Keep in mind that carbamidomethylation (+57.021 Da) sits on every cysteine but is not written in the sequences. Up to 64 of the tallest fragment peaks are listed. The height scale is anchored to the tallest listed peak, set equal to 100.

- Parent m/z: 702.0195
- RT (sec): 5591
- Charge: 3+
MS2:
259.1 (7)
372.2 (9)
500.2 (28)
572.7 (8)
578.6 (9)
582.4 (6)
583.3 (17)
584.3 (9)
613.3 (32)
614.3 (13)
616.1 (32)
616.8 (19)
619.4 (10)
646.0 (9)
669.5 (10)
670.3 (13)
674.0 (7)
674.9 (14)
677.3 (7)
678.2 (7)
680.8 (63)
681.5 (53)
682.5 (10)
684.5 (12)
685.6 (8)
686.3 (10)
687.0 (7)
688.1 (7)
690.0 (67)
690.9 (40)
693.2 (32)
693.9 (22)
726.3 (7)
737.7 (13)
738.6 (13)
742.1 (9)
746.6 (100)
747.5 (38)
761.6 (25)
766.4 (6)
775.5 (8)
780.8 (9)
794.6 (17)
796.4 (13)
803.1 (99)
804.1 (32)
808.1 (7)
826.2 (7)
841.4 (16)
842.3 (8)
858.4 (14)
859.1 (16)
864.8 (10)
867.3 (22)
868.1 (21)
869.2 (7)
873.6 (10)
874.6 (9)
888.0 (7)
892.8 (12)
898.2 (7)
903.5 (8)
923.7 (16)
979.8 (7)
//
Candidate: [-17.0265]-QM[+15.9949]LQLLM[+15.9949]NHLANVANNHK, probability 99%
Modified residues: cyclisation to pyroglutamate on the N-terminus, oxidation on M2 and oxidation on M7; Molecular formula: C89H146N28O27S2; Mass error: +0.6 ppm; Observed mass: 2103.037 Da; Stretches of unproven order: Q1-M2, M7-L10, N12-V13, A14-K18
Annotation: 746.6 = y13++, 803.1 = y14++, 690.0 = y12++, 613.3 = b5, 616.1 = y16+++ or y11++, 500.2 = b4, 761.6 = b13++, 867.3 = y15++ or y8, 583.3 = y5, 923.7 = y16++, 796.4 = y7, 614.3 = b5 13C, 619.4 = b10++, 578.6 = y15+++, 584.3 = y5 13C, 372.2 = b3, 646.0 = b11-H2O++, 259.1 = b2, 726.3 = b6

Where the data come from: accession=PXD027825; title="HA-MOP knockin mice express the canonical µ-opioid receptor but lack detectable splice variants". The sample originates from Mus musculus. Sample details: material: brain HA immunoprecipitate, HA-MOP gel band; genotype: HA-MOP knock-in (HA-tagged Oprm1); treatment: etonitazene; dose: 30 µg/kg i.p; time: 30 min; extract: anti-HA immunoprecipitation, in-gel tryptic digest. Enzymatic digestion was performed using trypsin. The spectra come from LTQ Orbitrap Velos, and fragmentation was by CID. MS2 resolution: low (0.5 m/z tolerance).